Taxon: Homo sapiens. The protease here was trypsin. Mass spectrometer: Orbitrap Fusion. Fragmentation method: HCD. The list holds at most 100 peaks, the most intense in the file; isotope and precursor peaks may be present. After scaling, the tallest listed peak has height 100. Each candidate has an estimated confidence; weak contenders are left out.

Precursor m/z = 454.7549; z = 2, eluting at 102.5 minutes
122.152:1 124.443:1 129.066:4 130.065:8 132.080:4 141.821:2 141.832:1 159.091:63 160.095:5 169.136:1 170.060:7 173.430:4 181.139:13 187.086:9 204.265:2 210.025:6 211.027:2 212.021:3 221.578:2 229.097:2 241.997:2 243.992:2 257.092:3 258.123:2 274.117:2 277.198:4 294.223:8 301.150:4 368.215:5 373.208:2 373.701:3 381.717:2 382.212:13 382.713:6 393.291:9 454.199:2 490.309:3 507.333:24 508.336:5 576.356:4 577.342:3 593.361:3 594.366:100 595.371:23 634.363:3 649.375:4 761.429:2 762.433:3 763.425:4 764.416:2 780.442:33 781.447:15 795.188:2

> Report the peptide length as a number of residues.
8 amino acid residues.

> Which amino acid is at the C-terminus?
Arginine (R)

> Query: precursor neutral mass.
M = (m/z − 1.00728) × 2 = 907.495 Da.

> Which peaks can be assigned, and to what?
y1 = 181.139, y2 = 294.223, y3 = 393.291, y4 = 507.333, y5 = 594.366, y6 = 780.442, b2 = 129.066, y2-NH3 = 277.198, y4-NH3 = 490.309, y5-H2O = 576.356, y5-NH3 = 577.342, y6-H2O = 762.433, y6-NH3 = 763.425, y6-H2O++ = 381.717, y6-NH3++ = 382.212, int. AW = 258.123, int. WS = 274.117, int. SNV = 301.150, imm. W = 159.091, imm. W iso1 = 160.095, y6-NH3++ iso1 = 382.713, y4 iso1 = 508.336, y5 iso1 = 595.371, y6 iso1 = 781.447

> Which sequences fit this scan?
GAWSNVLR(+6.02)
Assignment confidence: 99%

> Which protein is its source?
ADP/ATP translocase 1 (SLC25A4, P12235), residues 273 to 280 (shared; other genes: 2).

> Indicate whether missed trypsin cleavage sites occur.
The peptide contains none.

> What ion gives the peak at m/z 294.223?
It is y2 at m/z 294.223: the last 2 residues (LR), charge 1+.

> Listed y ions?
y1, y2, y3, y4, y5 and y6.